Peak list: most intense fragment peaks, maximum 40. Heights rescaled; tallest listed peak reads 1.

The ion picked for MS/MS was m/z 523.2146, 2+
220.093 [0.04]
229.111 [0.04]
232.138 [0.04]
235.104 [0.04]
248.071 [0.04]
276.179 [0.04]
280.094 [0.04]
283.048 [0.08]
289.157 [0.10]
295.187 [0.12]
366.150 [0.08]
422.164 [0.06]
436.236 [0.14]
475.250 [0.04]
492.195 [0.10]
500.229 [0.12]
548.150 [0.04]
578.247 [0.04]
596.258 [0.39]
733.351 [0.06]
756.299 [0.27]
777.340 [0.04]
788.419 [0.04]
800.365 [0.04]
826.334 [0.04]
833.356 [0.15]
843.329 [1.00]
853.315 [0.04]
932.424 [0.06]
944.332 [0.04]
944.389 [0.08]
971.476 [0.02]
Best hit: TTSC[Carbamidomethyl]C[Carbamidomethyl]FGGR
Probability: 0.99
Mods: carbamidomethylation on C4 and carbamidomethylation on C5
Elemental formula: C40H64N14O15S2
Calculated monoisotopic mass: 1044.4117 Da
Matched intensity: 61%
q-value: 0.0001
Neutral mass: 1044.415 Da
Order not fixed by the main ion series: G8-R9
Peak assignments: 232.138 -> y2, 248.071 -> int. SC[Carbamidomethyl], 289.157 -> y3, 422.164 -> y7(2+), 436.236 -> y4, 596.258 -> y5, 756.299 -> y6, 843.329 -> y7, 944.389 -> y8

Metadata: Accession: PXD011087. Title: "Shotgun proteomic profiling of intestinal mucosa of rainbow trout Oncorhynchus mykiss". Organism of origin: Oncorhynchus mykiss. Sample conditions: material: posterior intestinal mucosa; treatment: Yersinia ruckeri biotype 1 (CSF007-82) bath exposure; time: 3 days post exposure; extract: FASP tryptic digest. Proteolytic enzyme: trypsin. Instrument of acquisition: TripleTOF 5600.